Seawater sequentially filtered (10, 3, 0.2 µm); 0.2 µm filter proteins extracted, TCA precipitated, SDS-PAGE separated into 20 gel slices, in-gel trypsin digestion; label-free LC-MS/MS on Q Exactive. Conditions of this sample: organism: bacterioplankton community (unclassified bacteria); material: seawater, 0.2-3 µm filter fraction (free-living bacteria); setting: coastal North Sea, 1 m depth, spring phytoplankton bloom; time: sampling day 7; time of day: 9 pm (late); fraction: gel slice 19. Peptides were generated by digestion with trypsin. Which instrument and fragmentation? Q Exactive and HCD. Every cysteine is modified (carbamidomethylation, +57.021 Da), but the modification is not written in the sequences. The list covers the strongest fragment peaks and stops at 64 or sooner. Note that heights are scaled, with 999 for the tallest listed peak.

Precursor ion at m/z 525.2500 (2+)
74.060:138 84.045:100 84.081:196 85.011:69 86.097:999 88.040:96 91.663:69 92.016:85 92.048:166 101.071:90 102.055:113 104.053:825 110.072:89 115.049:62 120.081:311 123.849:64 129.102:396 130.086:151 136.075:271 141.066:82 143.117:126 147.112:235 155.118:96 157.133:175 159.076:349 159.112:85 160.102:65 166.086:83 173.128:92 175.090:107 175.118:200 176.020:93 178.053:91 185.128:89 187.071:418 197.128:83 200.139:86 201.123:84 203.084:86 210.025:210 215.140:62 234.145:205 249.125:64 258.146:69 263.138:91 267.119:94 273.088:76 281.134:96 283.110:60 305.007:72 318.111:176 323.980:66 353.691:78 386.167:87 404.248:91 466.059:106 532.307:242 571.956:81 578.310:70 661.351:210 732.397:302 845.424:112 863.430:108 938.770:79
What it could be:
- DAMAADAGISK, probable, 90%
- EGMEAANISK, unlikely, 5%
More than one sequence is compatible with the scan.
Intensity explained: 50%; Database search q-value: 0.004; Precursor neutral mass: 1048.485 Da; Residues whose order the peaks leave open: D1-A2, A5-A7, G8-I9
Ions assigned under the best match: K-NH3 immonium 84.081; L/I immonium 86.097; a1+ 88.040; M immonium 104.053; y1-H2O+ 129.102; y1-NH3+ 130.086; y1+ 147.112; a2+ 159.076; IS-CO internal 173.128; AM-CO internal 175.090; b2+ 187.071; IS internal 201.123; AM internal 203.084; y2+ 234.145; GIS internal 258.146; b3+ 318.111; y4+ 404.248; y7+ 661.351; y9-H2O+ 845.424; y9+ 863.430